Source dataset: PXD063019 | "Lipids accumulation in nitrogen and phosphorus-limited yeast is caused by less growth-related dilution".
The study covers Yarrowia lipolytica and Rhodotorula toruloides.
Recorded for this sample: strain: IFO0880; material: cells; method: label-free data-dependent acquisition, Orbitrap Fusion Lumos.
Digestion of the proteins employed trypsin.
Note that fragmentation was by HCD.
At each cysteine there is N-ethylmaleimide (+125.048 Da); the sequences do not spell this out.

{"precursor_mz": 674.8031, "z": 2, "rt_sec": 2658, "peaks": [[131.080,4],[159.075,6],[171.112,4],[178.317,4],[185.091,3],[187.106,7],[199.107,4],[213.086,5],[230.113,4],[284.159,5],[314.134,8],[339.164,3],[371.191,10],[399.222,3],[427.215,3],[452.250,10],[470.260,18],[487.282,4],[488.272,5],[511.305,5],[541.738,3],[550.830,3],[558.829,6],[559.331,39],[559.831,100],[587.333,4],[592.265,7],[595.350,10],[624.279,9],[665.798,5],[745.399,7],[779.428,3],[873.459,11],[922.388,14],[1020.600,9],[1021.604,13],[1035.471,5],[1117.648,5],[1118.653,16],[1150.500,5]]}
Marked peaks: 922.388 y9, 1035.471 y10 +L, 1150.500 y11 +D, 624.279 y12++ +P, 199.107 b2 +TP, 314.134 b3 +D, 427.215 b4 +L, 592.265 b12++, 171.112 a2, 399.222 a4, 665.798 precursor-H2O++
Ranked matches:
  TPDLGGTSHTTDF: 0.90
Theoretical neutral mass: 1347.5943 Da | Precursor error: -1.9 ppm | Explained intensity: 17% | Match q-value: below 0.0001 | Specificity: one end was not made by the enzyme | Order taken from the database: G5-D12